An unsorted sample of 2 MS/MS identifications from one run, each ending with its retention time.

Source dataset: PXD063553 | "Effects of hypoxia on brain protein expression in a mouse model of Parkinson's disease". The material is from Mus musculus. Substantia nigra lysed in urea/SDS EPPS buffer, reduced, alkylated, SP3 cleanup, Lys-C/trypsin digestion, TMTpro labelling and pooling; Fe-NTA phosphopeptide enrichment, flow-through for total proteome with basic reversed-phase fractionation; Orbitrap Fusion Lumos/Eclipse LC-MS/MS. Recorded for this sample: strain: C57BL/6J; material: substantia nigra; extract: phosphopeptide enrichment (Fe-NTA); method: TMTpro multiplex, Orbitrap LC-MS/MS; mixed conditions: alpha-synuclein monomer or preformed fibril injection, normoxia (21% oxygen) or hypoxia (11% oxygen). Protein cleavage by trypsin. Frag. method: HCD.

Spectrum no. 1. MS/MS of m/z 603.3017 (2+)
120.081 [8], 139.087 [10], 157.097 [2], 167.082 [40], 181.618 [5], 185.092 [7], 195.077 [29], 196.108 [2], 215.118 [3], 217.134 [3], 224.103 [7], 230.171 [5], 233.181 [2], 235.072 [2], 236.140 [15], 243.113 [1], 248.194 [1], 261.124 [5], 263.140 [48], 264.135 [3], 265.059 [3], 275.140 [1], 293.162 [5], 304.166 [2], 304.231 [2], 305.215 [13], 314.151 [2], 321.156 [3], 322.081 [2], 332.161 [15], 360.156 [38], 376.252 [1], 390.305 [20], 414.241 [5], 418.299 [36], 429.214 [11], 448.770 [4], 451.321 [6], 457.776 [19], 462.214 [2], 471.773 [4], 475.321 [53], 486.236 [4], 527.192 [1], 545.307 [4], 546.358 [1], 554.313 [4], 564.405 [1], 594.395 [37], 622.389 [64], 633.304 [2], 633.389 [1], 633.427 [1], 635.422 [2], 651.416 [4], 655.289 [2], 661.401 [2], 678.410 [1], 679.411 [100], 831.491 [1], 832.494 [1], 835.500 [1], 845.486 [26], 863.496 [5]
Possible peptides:
- (+304.21)-IGFGPS(+79.97)PF | 0.99
What each peak is:
imm F: 120.081
y2: 263.140
int(PS(+79.97)): 265.059
intact tag: 305.215
int(GPS(+79.97)): 322.081
y3-H3PO4: 332.161
a1: 390.305
b1: 418.299
y4-H3PO4: 429.214
b2: 475.321
y5-H3PO4: 486.236
y4: 527.192
parent-H3PO4++: 554.313
a3: 594.395
b3: 622.389
y6-H3PO4: 633.304
a4: 651.416
b4-H2O: 661.401
b4: 679.411
b6-H3PO4: 845.486
Retention time: 84.7 min

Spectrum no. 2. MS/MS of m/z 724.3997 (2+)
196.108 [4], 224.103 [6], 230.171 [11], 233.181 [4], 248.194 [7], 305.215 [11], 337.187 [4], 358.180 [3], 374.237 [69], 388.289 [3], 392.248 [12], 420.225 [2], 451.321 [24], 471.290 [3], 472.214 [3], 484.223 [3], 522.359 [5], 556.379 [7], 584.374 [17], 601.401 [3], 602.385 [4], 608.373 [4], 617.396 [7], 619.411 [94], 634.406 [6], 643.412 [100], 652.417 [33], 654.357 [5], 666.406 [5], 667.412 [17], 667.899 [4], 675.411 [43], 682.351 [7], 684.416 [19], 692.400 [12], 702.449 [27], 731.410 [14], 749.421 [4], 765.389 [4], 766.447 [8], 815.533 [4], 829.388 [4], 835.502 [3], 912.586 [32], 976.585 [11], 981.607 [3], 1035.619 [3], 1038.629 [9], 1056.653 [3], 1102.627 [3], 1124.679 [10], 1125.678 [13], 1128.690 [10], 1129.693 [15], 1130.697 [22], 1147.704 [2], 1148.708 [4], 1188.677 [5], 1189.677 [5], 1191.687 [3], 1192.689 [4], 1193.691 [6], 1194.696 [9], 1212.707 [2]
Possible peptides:
- (+304.21)-S(+79.97)PLM(+15.99)PAK(+304.21) | 0.99
What each peak is:
intact tag: 305.215
int(PLM(+15.99)): 358.180
y1: 451.321
b2-H3PO4: 471.290
b1: 472.214
y2: 522.359
b3-H3PO4: 584.374
y3-H2O: 601.401
y3-NH3: 602.385
y3: 619.411
a3: 654.357
parent-H3PO4++: 675.411
b3: 682.351
parent-CH4SO++: 692.400
y4-CH4SO: 702.449
b4-H3PO4: 731.410
y4-NH3: 749.421
b4-CH4SO: 765.389
y4: 766.447
y5-CH4SO: 815.533
b4: 829.388
y6-CH4SO: 912.586
y6: 976.585
Retention time: 34.4 min